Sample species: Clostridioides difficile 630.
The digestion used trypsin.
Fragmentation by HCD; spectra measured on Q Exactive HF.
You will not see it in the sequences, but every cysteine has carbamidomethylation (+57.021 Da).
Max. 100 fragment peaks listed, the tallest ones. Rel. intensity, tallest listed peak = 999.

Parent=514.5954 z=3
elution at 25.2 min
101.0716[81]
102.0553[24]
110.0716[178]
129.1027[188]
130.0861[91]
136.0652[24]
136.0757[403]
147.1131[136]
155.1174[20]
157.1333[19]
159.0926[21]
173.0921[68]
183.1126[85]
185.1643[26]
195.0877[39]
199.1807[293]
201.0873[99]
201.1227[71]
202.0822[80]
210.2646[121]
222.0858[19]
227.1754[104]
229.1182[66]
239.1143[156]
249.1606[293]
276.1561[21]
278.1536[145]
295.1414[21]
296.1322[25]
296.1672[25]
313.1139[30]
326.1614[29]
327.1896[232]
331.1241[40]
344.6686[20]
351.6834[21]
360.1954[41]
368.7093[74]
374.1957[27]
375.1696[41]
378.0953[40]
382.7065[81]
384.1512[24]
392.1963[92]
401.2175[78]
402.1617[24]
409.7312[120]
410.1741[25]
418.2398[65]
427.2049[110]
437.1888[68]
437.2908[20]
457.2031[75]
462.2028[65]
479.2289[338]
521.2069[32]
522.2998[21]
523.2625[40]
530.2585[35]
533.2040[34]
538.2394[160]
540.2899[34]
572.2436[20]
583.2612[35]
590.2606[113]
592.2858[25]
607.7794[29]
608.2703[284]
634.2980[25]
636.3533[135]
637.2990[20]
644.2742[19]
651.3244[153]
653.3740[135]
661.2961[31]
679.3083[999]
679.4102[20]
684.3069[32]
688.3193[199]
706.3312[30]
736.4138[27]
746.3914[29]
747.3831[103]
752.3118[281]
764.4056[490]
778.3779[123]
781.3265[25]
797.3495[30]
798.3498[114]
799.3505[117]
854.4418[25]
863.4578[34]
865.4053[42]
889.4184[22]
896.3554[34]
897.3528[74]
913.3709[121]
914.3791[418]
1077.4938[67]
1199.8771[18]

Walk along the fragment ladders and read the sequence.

In neutral form, the 3+ precursor at m/z 514.5954 has a mass of 1540.764 Da.

We read the y series from the C-terminus, starting from water plus a proton (19.018):
y1 147.1131: +128.0953 = K
y2 278.1536: +131.0405 = M
y3 392.1963: +114.0427 = N
y4 479.2289: +87.0326 = S
y5 608.2703: +129.0414 = E
y6 679.3083: +71.0380 = A
y7 778.3779: +99.0696 = V
y 1077.4938: +299.1159 = an unread stretch
Difference between MH+ and the last y ion: 464.28 = an unread stretch

b ions read from the N-terminal end; the starting point is a proton (1.007):
b2 227.1754: +226.1681 = perhaps L/I + L/I
b 522.2998: +295.1244 = an unread stretch
b 636.3533: +114.0535 = N
b 764.4056: +128.0523 = Q

Given the precursor mass, the b ion at 227.1754 and the y ion at 1077.4938 break bonds that are 238.11 apart: a gap, perhaps H + T
Given the precursor mass, the b ion at 522.2998 and the y ion at 1077.4938 break bonds that are 57.01 apart: G

Putting the steps together: [gap 226.1681][gap 238.11]GNQVAESNMK. This is not a full sequence.

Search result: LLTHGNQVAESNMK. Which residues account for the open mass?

226.1681: LL, 226.168 by calculation
238.11: TH, 238.107 by calculation
Total: 1540.767 Da calculated, 1540.764 Da from the precursor.

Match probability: 99%
Assigned peaks: 147.1131 y1 | 278.1536 y2 | 392.1963 y3 | 479.2289 y4 | 608.2703 y5 | 679.3083 y6 | 778.3779 y7 | 1077.4938 y10 | 607.7794 y11++ | 227.1754 b2 | 522.2998 b5 | 636.3533 b6 | 764.4056 b7 | 382.7065 b7++ | 129.1027 y1-H2O | 130.0861 y1-NH3 | 375.1696 y3-NH3 | 462.2028 y4-NH3 | 590.2606 y5-H2O | 661.2961 y6-H2O | 706.3312 y13-NH3++ | 746.3914 b7-H2O | 747.3831 b7-NH3 | 374.1957 b7-NH3++ | 199.1807 a2 | 736.4138 a7 | 173.0921 internal-AE-CO | 195.0877 internal-HG | 201.0873 internal-AE | 202.0822 internal-SN | 239.1143 internal-TH | 313.1139 internal-ESN-H2O | 331.1241 internal-ESN | 402.1617 internal-AESN | 437.1888 internal-HGNQ | 101.0716 immonium Q | 102.0553 immonium E | 110.0716 immonium H